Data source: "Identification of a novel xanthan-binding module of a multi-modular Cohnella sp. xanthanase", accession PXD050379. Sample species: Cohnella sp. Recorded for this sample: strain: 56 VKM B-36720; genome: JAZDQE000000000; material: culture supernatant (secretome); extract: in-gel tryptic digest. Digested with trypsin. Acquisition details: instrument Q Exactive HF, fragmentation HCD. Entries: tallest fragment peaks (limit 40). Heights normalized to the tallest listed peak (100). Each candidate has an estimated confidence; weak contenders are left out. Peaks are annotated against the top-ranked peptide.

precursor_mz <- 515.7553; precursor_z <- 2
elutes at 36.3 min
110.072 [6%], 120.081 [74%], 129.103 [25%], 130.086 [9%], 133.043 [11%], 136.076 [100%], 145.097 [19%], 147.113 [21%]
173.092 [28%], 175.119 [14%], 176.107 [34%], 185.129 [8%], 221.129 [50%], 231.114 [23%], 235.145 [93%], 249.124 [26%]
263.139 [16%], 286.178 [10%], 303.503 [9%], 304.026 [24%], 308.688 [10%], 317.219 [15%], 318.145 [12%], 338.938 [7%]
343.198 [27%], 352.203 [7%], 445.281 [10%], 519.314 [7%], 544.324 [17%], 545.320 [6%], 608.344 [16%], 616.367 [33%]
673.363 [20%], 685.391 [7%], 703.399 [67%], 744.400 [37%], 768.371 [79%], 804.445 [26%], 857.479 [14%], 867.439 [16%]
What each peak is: y1 +K = 147.113, y3 +GL = 317.219, y4 +Q = 445.281, y5 +Y = 608.344, y6 +C(+57.02) = 768.371, y7 +V = 867.439, b2 +YV = 263.139, y1-H2O = 129.103, y1-NH3 = 130.086, a2 = 235.145, Imm-C(cam) = 133.043, Imm-Y = 136.076
Candidate sequences:
- YVC(+57.02)YQGLK: 99%
Mods: carbamidomethylation on C3; Formula: C47H71N11O13S; Theoretical neutral mass: 1029.4954 Da; Intensity explained: 40%; Bonds covered: 6 of 7; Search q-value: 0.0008; Precursor neutral mass: 1029.496 Da; Stretches of unproven order: G6-L7